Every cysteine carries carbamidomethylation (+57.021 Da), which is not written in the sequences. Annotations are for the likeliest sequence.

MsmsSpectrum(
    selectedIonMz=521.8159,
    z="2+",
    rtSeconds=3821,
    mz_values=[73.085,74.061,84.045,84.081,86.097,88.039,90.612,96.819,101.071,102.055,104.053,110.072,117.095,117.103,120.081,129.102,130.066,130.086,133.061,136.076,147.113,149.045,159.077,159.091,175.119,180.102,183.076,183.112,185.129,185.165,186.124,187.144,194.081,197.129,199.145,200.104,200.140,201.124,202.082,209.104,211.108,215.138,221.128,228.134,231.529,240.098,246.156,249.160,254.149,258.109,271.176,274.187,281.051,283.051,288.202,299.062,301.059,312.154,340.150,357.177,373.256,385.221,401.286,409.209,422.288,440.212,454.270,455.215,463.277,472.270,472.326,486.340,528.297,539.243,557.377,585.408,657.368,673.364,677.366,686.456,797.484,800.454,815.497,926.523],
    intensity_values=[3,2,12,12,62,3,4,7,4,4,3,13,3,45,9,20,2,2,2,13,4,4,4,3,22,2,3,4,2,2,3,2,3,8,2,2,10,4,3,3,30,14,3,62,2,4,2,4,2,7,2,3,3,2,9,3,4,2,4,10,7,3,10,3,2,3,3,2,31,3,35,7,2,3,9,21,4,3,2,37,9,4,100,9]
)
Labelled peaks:
y1: 175.12
y2: 288.20
y3: 401.29
y4: 472.33
y5: 585.41
y6: 686.46
y7: 815.50
b2: 228.13
b3: 357.18
y2-NH3: 271.18
y7-H2O: 797.48
y8-NH3: 926.52
y8-H2O++: 463.28
b2-NH3: 211.11
b3-NH3: 340.15
b4-H2O: 440.21
a2: 200.14
int. IA: 185.13
int. TI-CO: 187.14
int. TI-H2O: 197.13
int. TI: 215.14
int. QE-H2O: 240.10
int. QE: 258.11
imm. T: 74.06
imm. E-H2O: 84.05
imm. L/I: 86.10
imm. Q: 101.07
imm. E: 102.06
Proposed peptides:
- VQETIAIIR, probability 99%
Calculated monoisotopic mass: 1041.6182 Da
Matched intensity: 66%
Bond coverage: 7 of 8
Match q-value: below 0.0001
Residues the ladder does not order: V1-Q2

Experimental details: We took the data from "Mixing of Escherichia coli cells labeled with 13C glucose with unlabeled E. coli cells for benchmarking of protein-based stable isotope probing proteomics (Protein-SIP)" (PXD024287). organism=Escherichia coli. Benchmark for protein-based stable isotope probing (Protein-SIP) algorithms. Escherichia coli was grown to near-complete labeling on M9 glucose in which 1% or 10% of the glucose was single-carbon (13C2) or fully labeled (13C1-6) 13C glucose, in triplicate cultures. Labeled cells were then mixed with unlabeled cells at fixed ratios (50% to 99% unlabeled) to test quantification of partial labeling. Conditions of this sample: strain: K-12; material: cell pellet; medium: M9 minimal medium with glucose. Digestion was done with trypsin. Instrument: Q Exactive Plus, HCD.